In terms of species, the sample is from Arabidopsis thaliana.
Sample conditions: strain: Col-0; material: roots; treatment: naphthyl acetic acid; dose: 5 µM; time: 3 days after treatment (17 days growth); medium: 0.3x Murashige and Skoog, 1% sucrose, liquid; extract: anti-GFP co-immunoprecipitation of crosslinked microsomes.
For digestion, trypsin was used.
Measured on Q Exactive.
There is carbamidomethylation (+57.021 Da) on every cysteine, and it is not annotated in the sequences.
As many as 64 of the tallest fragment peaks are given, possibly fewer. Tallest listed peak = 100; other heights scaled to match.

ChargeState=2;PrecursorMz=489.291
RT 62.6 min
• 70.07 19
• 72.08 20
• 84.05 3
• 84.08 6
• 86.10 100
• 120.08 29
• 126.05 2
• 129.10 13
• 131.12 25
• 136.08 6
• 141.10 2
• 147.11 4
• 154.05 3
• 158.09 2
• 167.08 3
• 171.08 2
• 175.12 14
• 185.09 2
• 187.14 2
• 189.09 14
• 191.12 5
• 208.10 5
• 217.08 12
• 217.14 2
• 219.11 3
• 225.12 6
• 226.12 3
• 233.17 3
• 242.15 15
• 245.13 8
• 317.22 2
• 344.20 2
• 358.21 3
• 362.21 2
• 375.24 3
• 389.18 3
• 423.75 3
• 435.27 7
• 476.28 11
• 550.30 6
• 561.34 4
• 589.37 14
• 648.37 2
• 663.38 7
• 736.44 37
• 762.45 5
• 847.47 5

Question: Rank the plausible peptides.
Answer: LQFLTLSR
Confidence: very strong, 99%

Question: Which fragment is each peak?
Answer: 84.05 -> immonium Q-NH3 | 86.10 -> immonium L/I | 120.08 -> immonium F | 158.09 -> y1-NH3 | 175.12 -> y1 | 225.12 -> b2-NH3 | 242.15 -> b2 | 245.13 -> y2-NH3 | 344.20 -> FLT-H2O internal | 358.21 -> y3-NH3 | 362.21 -> FLT internal | 375.24 -> y3 | 423.75 -> y7-H2O++ | 476.28 -> y4 | 589.37 -> y5 | 736.44 -> y6 | 847.47 -> y7-NH3

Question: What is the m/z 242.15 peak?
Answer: m/z 242.15 is b2: the first 2 residues (LQ), charge 1+.

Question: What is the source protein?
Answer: Probable LRR receptor-like serine/threonine-protein kinase At5g65240 (At5g65240, C0LGX1), residues 138 to 145 (shared; other genes: 6).

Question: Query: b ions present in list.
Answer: b2.